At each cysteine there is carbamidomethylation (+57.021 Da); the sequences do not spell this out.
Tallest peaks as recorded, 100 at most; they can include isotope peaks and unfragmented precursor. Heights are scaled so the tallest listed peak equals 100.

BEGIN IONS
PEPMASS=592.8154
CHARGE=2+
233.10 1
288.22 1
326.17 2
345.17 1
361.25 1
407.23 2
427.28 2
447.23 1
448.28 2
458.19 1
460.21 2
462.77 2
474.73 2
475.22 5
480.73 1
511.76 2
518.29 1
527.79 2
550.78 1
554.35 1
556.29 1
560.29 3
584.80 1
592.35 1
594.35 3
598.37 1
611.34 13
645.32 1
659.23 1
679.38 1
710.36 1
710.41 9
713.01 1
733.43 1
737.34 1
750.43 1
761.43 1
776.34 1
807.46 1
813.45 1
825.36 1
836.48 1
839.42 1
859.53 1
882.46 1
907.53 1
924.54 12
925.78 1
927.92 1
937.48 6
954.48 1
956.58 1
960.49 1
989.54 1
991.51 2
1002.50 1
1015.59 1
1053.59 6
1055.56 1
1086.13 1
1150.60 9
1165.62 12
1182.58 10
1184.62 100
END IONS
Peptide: MEK[hydroxyisobutyryl]VYSTLK
Probability correct: 90%
Other candidates: -
Modified residues: hydroxyisobutyrylation on K3
Molecular formula: C53H89N11O17S
Calculated mass: 1183.6159 Da
Precursor error: +0.3 ppm
Protein: TBC1 domain family member 13 (Tbc1d13, Q8R3D1)
Residues whose order the peaks leave open: T7-K9
Ion assignments: [(233.10, "a2+"), (361.25, "y3+"), (447.23, "a3+"), (448.28, "y4+"), (458.19, "b3-NH3+"), (462.77, "y7++"), (475.22, "b3+"), (518.29, "y8-H2O++"), (556.29, "b4-H2O+"), (611.34, "y5+"), (710.41, "y6+"), (737.34, "b5+"), (907.53, "y7-NH3+"), (924.54, "y7+"), (1053.59, "y8+"), (1184.62, "prec+")]

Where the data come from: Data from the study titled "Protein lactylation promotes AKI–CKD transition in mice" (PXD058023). The specimen is from Mus musculus. Conditions of this sample: material: kidney. The digestion used trypsin. Instrument of acquisition: timsTOF Pro. Multiply charged fragments may be listed at their singly charged m/z, since the data were charge-deconvoluted.